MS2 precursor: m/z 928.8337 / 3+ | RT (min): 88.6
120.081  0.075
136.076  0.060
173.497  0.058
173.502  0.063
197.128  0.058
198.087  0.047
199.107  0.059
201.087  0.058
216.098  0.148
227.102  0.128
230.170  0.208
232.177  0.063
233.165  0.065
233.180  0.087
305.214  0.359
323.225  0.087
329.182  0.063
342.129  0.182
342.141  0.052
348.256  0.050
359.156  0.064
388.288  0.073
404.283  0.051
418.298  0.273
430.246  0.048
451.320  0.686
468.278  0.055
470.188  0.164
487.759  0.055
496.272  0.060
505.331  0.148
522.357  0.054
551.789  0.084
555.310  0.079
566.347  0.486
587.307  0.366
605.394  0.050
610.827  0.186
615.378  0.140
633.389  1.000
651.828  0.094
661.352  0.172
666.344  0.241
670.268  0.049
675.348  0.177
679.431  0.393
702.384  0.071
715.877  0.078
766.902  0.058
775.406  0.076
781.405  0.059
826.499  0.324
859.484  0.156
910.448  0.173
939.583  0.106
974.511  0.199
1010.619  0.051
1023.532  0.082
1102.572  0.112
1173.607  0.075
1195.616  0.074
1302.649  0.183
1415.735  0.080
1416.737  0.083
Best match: (tmtpro)-LSQPEDQAEINTGSALFIDK(tmtpro)
Chance of being right: 0.99
Mods: a TMTpro tag on the N-terminus and a TMTpro tag on K20
Formula: C110[13C]14H200N26[15N]4O41
Calculated mass: 2783.4838 Da
Backbone bonds with an ion: 15 of 19
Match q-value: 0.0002
Labelled peaks:
  120.081 imm F
  198.087 int SQ-H2O
  199.107 int PE-CO
  201.087 int AE
  216.098 int SQ
  227.102 int PE
  305.214 tag ion
  329.182 int INT
  342.129 int PED
  418.298 b1
  451.320 y1
  470.188 int QPED
  505.331 b2
  566.347 y2
  605.394 a3
  615.378 b3-H2O
  633.389 b3
  670.268 int PEDQAE
  679.431 y3
  826.499 y4
  859.484 b5
  939.583 y5
  974.511 b6
  1010.619 y6
  1102.572 b7
  1173.607 b8
  1302.649 b9
  1415.735 b10
  1416.737 b10 M+1

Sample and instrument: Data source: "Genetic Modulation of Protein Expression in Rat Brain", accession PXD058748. The sample is from Rattus norvegicus. Sample details: material: whole brain. The protein sample was treated with trypsin for digestion. Run on Orbitrap Fusion, fragmented with HCD.